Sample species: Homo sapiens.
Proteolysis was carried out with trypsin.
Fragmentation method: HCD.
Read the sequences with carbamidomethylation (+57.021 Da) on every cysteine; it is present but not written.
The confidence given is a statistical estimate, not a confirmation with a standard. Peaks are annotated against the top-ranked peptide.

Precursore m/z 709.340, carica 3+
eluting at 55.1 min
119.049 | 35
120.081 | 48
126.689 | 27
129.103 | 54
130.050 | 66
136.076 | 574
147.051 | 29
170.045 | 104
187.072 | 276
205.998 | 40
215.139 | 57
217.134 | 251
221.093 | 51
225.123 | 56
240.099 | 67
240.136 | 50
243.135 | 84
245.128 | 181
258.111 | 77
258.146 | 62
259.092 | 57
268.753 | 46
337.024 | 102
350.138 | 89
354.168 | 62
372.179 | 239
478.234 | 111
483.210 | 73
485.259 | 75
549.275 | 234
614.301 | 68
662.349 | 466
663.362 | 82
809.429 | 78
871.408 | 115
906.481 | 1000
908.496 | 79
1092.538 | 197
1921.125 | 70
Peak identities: 120.081 Imm-F | 129.103 y1-H2O | 136.076 Imm-Y | 187.072 internal GE | 215.139 a2 | 217.134 internal PF-CO | 221.093 internal YG | 225.123 b2-H2O | 240.099 internal EQ-H2O | 243.135 b2 | 245.128 internal PF | 258.111 internal EQ | 258.146 y2-H2O | 259.092 internal Q(deam)E | 350.138 internal EYG | 354.168 b3-H2O | 372.179 b3 | 478.234 y4 | 485.259 b4 | 549.275 y5 | 614.301 b5 | 662.349 y6 | 809.429 y7 | 871.408 b7 | 906.481 y8 | 1092.538 y10
Assignment: LQ(deam)ELEQEYGEPFLAAMEK - 99%
Formula: C95H144N20O33S
Calculated mass: 2124.9925 Da
Bonds covered: 11 of 17
From protein: TERF1-interacting nuclear factor 2 (TINF2, Q9BSI4)
Residues: 132-149
Organism: Homo sapiens